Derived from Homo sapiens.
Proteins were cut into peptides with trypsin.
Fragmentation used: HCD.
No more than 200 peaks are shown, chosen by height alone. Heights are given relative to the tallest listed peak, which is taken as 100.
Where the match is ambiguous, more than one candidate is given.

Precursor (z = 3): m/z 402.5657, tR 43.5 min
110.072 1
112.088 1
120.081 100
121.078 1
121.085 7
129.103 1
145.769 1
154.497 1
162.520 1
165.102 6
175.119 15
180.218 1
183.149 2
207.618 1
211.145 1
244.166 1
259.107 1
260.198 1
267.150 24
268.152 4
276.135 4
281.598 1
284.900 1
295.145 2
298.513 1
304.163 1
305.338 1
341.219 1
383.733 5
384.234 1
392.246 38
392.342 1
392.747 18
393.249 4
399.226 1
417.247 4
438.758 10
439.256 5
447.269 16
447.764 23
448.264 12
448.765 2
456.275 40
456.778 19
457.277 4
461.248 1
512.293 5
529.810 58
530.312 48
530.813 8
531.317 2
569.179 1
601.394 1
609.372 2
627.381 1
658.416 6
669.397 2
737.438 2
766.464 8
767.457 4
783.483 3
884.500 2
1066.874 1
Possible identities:
1) FFQPLRLER (confidence 99%)
Mods: none | Theoretical neutral mass: 1204.6717 Da | Precursor mass error: +3.0 ppm | Explained intensity: 88% | Bond coverage: 6 of 8 | Protein match: Alpha-1,3-mannosyl-glycoprotein 4-beta-N-acetylglucosaminyltransferase B (MGAT4B, Q9UQ53) | Position in protein: 440-448 | Taxon: Homo sapiens | Stretches of unproven order: P4-R6
Peak annotations:
m/z 112.088: R-NH3 immonium
m/z 120.081: F immonium
m/z 121.085: F immonium iso1
m/z 175.119: y1
m/z 183.149: int PL-CO
m/z 211.145: int PL
m/z 267.150: a2
m/z 268.152: a2 iso1
m/z 276.135: int FQ
m/z 295.145: b2
m/z 304.163: y2
m/z 383.733: y6-NH3 2+
m/z 384.234: y6-NH3 2+ iso1
m/z 392.246: y6 2+
m/z 392.747: y6 2+ iso1
m/z 393.249: y6 2+ iso2
m/z 417.247: y3
m/z 447.269: y7-H2O 2+
m/z 447.764: y7-NH3 2+
m/z 448.264: y7-NH3 2+ iso1
m/z 448.765: y7-NH3 2+ iso2
m/z 456.275: y7 2+
m/z 456.778: y7 2+ iso1
m/z 457.277: y7 2+ iso2
m/z 529.810: y8 2+
m/z 530.312: y8 2+ iso1
m/z 530.813: y8 2+ iso2
m/z 531.317: y8 2+ iso3
m/z 609.372: int PLRLE
m/z 766.464: y6-NH3
m/z 783.483: y6